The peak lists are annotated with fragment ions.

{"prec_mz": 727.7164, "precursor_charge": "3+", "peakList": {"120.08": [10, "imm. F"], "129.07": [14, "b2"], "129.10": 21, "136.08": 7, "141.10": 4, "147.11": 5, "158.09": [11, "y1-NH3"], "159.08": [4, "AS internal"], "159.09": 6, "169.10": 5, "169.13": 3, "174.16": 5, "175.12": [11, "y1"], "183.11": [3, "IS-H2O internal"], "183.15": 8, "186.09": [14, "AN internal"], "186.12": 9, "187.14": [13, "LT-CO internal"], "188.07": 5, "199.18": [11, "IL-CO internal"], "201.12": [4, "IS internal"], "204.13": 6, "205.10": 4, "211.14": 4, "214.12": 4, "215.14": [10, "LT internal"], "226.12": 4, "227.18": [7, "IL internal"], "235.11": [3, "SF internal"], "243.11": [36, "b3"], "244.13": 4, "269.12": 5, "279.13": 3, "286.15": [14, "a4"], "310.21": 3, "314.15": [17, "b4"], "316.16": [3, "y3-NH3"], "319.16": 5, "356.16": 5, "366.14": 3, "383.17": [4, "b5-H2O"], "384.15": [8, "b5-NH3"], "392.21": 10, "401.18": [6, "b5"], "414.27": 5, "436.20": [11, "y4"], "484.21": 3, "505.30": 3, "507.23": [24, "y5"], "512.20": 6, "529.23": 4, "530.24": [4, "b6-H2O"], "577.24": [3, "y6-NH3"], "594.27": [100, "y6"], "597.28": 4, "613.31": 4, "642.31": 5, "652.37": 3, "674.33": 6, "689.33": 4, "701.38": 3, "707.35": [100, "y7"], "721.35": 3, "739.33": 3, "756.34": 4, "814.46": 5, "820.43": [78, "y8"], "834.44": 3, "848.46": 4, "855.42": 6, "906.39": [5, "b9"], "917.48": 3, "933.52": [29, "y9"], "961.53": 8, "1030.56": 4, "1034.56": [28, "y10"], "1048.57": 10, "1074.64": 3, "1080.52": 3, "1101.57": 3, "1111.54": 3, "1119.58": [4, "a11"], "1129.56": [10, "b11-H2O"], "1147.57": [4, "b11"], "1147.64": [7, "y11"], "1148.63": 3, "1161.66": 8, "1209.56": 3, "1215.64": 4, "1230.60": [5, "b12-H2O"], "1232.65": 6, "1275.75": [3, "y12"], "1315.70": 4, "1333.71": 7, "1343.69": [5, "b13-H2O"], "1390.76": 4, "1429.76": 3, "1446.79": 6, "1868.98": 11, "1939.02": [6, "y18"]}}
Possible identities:
1) GANASFDKDKLTILISACSAR (confidence 0.99)
PTMs: none
Molecular formula: C93H157N27O31S
Theoretical neutral mass: 2180.1260 Da
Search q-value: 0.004
Taxon: Mus musculus
Precursor neutral mass: 2180.127 Da

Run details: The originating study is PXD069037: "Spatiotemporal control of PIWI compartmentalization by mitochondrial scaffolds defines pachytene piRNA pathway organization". organism=Mus musculus. The study asks how the mitochondrial scaffold protein ASZ1 organises pachytene piRNA biogenesis. ASZ1 was immunoprecipitated from adult wild-type mouse testes, with rabbit IgG as the control, and co-purifying proteins were identified by mass spectrometry. Sample details: material: testis; genotype: wild type; time: adult; extract: immunoprecipitate. Proteins were digested with trypsin. Mass spectrometer used: Q Exactive. Fragment m/z values are singly charged equivalents where a charge could be assigned, and as recorded otherwise.